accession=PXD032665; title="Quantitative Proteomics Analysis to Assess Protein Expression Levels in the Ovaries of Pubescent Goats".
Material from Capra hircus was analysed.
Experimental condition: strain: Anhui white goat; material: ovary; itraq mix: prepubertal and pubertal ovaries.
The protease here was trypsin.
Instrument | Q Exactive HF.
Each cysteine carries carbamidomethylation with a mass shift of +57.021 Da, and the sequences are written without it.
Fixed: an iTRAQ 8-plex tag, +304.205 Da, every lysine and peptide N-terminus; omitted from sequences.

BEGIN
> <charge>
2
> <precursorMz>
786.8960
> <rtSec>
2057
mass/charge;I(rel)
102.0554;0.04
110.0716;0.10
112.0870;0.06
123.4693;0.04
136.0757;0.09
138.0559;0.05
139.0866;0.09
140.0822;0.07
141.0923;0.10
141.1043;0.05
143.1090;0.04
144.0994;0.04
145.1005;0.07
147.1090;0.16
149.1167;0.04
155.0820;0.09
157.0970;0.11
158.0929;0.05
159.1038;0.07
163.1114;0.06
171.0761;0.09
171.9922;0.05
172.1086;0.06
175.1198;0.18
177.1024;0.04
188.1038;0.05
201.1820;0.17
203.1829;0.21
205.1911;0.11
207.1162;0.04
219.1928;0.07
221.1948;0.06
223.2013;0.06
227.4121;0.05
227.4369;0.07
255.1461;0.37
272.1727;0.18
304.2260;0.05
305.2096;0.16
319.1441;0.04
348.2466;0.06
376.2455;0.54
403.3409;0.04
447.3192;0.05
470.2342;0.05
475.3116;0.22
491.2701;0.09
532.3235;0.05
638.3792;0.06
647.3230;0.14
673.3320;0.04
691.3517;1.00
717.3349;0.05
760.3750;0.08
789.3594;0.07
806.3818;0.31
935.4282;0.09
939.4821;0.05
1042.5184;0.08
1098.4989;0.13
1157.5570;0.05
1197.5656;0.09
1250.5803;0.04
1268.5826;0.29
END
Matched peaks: 102.0554 -> immonium E | 112.0870 -> immonium R-17 | 136.0757 -> immonium Y | 158.0929 -> y1-17 | 175.1198 -> y1 | 255.1461 -> y2-17 | 272.1727 -> y2 | 319.1441 -> internal GFN | 376.2455 -> b1 | 447.3192 -> a2 | 470.2342 -> y4-17 | 475.3116 -> b2 | 638.3792 -> b3 | 673.3320 -> y6-18 | 691.3517 -> y6 | 789.3594 -> y7-17 | 806.3818 -> y7 | 935.4282 -> y8 | 939.4821 -> b6 | 1098.4989 -> y9 | 1197.5656 -> y10
Likeliest peptide: AVYEN(+0.98)GFNTPR, probability 99%
PTMs: deamidation on N5
Elemental formula: C63[13C]7H105N18[15N]O22
Error: -7.1 ppm
Matched intensity: 52%
Observed mass: 1571.777 Da